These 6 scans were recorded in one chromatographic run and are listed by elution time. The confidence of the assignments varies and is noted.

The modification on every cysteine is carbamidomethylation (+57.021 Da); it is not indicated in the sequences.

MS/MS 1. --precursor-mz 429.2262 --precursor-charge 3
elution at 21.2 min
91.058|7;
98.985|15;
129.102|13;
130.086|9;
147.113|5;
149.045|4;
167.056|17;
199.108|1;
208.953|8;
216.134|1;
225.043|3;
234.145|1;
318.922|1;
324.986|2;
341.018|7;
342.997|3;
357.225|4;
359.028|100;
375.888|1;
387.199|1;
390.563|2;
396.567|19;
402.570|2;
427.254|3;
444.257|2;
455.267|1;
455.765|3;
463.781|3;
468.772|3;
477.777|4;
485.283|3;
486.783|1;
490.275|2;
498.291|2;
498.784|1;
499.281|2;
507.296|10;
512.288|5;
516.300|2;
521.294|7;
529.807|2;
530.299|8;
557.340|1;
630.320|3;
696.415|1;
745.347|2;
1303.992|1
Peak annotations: 147.113: y1+ | 234.145: y2+ | 357.225: b3+ | 444.257: b4+ | 557.340: b5+ | 129.102: y1-H2O+ | 130.086: y1-NH3+ | 216.134: y2-H2O+ | 516.300: y10-H3PO4++ | 696.415: b6-NH3+ | 427.254: b8-H3PO4++ | 477.777: b9-H3PO4++ | 521.294: b10-H3PO4++ | 396.567: parent-H3PO4+++
Candidate sequences:
  RLSSLRAS[Phospho]TSK 0.95
Mass error: +1.3 ppm

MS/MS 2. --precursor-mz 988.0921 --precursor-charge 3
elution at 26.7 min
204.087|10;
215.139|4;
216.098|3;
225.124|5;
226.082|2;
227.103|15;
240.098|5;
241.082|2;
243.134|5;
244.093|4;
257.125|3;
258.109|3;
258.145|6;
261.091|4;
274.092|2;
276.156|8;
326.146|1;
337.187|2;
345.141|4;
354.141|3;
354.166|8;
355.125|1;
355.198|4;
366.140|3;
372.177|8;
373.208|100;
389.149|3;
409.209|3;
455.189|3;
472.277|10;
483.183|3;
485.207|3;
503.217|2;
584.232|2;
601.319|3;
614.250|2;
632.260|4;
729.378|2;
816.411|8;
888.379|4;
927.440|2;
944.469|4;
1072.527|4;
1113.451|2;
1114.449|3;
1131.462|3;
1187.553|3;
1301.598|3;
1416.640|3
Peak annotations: 276.156: y2+ | 373.208: y3+ | 472.277: y4+ | 601.319: y5+ | 729.378: y6+ | 816.411: y7+ | 944.469: y8+ | 1072.527: y9+ | 1187.553: y10+ | 1301.598: y11+ | 243.134: b2+ | 372.177: b3+ | 503.217: b4+ | 632.260: b5+ | 888.379: b7+ | 1131.462: b9+ | 258.145: y2-H2O+ | 355.198: y3-H2O+ | 927.440: y8-NH3+ | 225.124: b2-H2O+ | 354.166: b3-H2O+ | 485.207: b4-H2O+ | 614.250: b5-H2O+ | 1113.451: b9-H2O+ | 215.139: a2+ | 216.098: internal-QS | 226.082: internal-NE-H2O | 227.103: internal-PE | 240.098: internal-EQ-H2O | 244.093: internal-NE | 257.125: internal-QQ | 258.109: internal-EQ | 261.091: internal-EM | 345.141: internal-SQE | 389.149: internal-MEQ | 1114.449: b9-H2O+ 13C
Candidate sequences:
  ELEMEQQNEASEENNDQQSQEVPEK 0.99
Mass error: +4.3 ppm; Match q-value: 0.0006

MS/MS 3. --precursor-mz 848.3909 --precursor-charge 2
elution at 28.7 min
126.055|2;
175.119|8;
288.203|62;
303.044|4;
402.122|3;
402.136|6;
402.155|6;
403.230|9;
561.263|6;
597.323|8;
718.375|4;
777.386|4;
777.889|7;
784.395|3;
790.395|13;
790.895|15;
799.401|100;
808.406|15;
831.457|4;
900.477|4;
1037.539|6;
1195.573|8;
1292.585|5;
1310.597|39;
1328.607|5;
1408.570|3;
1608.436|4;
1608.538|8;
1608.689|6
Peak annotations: 175.119: y1+ | 288.203: y2+ | 403.230: y3+ | 718.375: y6+ | 831.457: y7+ | 561.263: b5+ | 1408.570: b12+ | 900.477: y8-H3PO4+ | 1037.539: y9-H3PO4+ | 597.323: y10-H3PO4++ | 1195.573: b11-H3PO4+ | 1310.597: b12-H3PO4+ | 799.401: parent-H3PO4++
Candidate sequences:
  TSTDRHS[Phospho]LSLDDIR 0.99
Mass error: +2.8 ppm; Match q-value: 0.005

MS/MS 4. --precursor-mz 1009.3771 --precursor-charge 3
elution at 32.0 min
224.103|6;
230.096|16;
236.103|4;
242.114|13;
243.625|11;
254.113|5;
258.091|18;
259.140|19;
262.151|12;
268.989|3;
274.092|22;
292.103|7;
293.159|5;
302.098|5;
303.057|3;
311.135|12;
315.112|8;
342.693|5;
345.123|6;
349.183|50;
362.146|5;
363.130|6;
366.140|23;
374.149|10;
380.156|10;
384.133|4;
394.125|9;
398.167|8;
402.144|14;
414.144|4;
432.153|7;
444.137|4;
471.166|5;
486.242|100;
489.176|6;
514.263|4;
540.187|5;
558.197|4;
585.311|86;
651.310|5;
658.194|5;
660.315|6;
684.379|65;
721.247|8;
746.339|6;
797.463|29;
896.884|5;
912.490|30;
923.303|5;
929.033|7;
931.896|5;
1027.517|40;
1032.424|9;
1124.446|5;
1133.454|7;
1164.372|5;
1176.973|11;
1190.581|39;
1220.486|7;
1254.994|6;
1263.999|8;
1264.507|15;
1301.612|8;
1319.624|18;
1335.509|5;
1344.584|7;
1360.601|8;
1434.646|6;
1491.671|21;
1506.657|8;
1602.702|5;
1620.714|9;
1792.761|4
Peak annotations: 262.151: y2+ | 349.183: y3+ | 486.242: y4+ | 243.625: y4++ | 585.311: y5+ | 293.159: y5++ | 684.379: y6+ | 342.693: y6++ | 797.463: y7+ | 912.490: y8+ | 1027.517: y9+ | 514.263: y9++ | 1190.581: y10+ | 1319.624: y11+ | 660.315: y11++ | 1434.646: y12+ | 1491.671: y13+ | 746.339: y13++ | 1620.714: y14+ | 1792.761: y16+ | 896.884: y16++ | 242.114: b3+ | 402.144: b4+ | 489.176: b5+ | 1301.612: y11-H2O+ | 651.310: y11-H2O++ | 1602.702: y14-H2O+ | 931.896: y17-NH3++ | 1032.424: y19-H3PO4++ | 1133.454: y21-H3PO4++ | 1176.973: y22-H3PO4++ | 1220.486: y23-H3PO4++ | 1263.999: y24-H3PO4++ | 224.103: b3-H2O+ | 384.133: b4-H2O+ | 471.166: b5-H2O+ | 558.197: b6-H2O+ | 374.149: a4+ | 230.096: internal-PC-CO | 258.091: internal-PC | 302.098: internal-GDE | 315.112: internal-GPC | 345.123: internal-PCS | 394.125: internal-YDD | 432.153: internal-PCSS | 1264.507: y24-H3PO4++ 13C
Candidate sequences:
  SGPCSSSSDS[Phospho]DSGDEGDEYDDIVVHSSR 0.60
  SGPCSSSSDSDS[Phospho]GDEGDEYDDIVVHSSR 0.30
  SGPCSSSS[Phospho]DSDSGDEGDEYDDIVVHSSR 0.05
Positional isomers that this scan does not fully resolve.

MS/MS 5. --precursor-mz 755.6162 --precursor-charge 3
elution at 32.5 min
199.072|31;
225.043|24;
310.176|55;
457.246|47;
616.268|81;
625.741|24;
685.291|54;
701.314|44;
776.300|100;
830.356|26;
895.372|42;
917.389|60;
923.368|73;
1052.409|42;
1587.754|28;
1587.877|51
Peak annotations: 310.176: y2+ | 457.246: y3+ | 701.314: y5+ | 830.356: y6+ | 917.389: y7+ | 616.268: b5+ | 776.300: b6+ | 923.368: b7+ | 1052.409: b8+ | 199.072: b2-NH3+ | 625.741: b10-H3PO4++ | 895.372: a7+
Candidate sequences:
  TNREDCFES[Phospho]ESEDEFYK 0.99
Mass error: +0.7 ppm; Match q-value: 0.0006

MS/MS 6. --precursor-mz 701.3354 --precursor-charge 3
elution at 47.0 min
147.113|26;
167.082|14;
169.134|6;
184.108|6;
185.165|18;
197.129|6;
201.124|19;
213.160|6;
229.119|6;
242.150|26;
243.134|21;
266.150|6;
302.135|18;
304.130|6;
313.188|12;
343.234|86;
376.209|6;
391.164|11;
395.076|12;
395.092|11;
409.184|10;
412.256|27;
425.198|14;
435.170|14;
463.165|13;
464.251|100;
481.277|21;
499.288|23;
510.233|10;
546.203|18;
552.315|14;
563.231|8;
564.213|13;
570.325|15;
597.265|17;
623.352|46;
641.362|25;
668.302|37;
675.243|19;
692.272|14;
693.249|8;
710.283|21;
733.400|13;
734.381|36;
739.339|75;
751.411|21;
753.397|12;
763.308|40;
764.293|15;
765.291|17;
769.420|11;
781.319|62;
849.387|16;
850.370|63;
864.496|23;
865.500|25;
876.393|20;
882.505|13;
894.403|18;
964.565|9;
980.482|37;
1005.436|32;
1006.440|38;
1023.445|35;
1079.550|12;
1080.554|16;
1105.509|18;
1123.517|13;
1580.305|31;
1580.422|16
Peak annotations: 147.113: y1+ | 343.234: y3+ | 510.233: y4+ | 597.265: y5+ | 668.302: y6+ | 739.339: y7+ | 980.482: y9+ | 1079.550: y10+ | 710.283: b6+ | 781.319: b7+ | 894.403: b8+ | 1023.445: b9+ | 412.256: y4-H3PO4+ | 499.288: y5-H3PO4+ | 570.325: y6-H3PO4+ | 641.362: y7-H3PO4+ | 769.420: y8-H3PO4+ | 849.387: y8-H2O+ | 850.370: y8-NH3+ | 425.198: y8-H2O++ | 882.505: y9-H3PO4+ | 463.165: b4-NH3+ | 563.231: b5-H2O+ | 564.213: b5-NH3+ | 692.272: b6-H2O+ | 693.249: b6-NH3+ | 763.308: b7-H2O+ | 764.293: b7-NH3+ | 876.393: b8-H2O+ | 1005.436: b9-H2O+ | 169.134: internal-PV-CO | 185.165: internal-VI-CO | 197.129: internal-PV | 201.124: internal-EV-CO | 213.160: internal-VI | 229.119: internal-EV | 242.150: internal-IQ | 243.134: internal-IE | 302.135: internal-TEA | 313.188: internal-IQA | 1006.440: b9-H2O+ 13C
Candidate sequences:
  QMGYTEAIEVIQAASS[Phospho]PVK 0.99
Mass error: +1.9 ppm; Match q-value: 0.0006

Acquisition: Taxonomy: Homo sapiens. The sample: strain: U2OS; material: cells; genotype: stable HA-RelA expression; treatment: vehicle (DMSO); dose: 0.1% DMSO; time: 120 min; medium: DMEM with 10% FBS; extract: anti-HA RelA immunoprecipitation, TiO2 phosphopeptide enrichment. Peptides were produced with trypsin as the protease. The fragmentation method was HCD, and the measurements were made on Q Exactive HF.